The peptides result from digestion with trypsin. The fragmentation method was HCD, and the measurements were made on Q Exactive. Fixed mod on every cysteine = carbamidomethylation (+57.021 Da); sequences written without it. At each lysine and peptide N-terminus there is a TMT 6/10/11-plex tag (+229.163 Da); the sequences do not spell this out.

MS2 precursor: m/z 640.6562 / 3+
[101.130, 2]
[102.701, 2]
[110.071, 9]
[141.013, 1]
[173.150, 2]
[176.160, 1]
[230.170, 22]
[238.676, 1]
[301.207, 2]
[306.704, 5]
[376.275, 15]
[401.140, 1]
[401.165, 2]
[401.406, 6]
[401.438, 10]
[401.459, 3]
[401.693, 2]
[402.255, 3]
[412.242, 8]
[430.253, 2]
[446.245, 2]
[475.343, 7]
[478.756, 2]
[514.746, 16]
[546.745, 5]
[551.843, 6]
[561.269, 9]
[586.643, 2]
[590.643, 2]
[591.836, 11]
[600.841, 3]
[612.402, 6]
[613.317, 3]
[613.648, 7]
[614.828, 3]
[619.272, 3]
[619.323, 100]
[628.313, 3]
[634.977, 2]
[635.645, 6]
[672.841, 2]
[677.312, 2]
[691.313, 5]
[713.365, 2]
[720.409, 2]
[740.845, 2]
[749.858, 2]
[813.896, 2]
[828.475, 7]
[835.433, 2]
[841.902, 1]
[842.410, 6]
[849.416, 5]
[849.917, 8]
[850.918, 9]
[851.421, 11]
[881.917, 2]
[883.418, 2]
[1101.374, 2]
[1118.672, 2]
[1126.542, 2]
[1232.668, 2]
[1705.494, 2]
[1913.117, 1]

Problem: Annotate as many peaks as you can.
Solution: 376.275 (y1 +K) | 475.343 (y2 +V) | 612.402 (y3 +H) | 306.704 (y3(2+)) | 828.475 (y5 +SE) | 614.828 (y8(2+) +RED) | 301.207 (b1 +A) | 430.253 (b2 +E) | 546.745 (b7(2+)) | 412.242 (b2-H2O) | 628.313 (b4-CH4SO) | 402.255 (a2) | 619.323 (precursor-CH4SO(3+)) | 634.977 (precursor-NH3(3+)) | 110.071 (H immonium) | 230.170 (intact tag)

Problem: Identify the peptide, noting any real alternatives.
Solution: AEM[Oxidation]DREDSEHVK
Assignment confidence: 99%

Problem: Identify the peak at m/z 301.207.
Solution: m/z: 301.207 | Ion: b1 | Description: the first residue (A), charge 1+

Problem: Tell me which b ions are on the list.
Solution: b1, b2 and b7.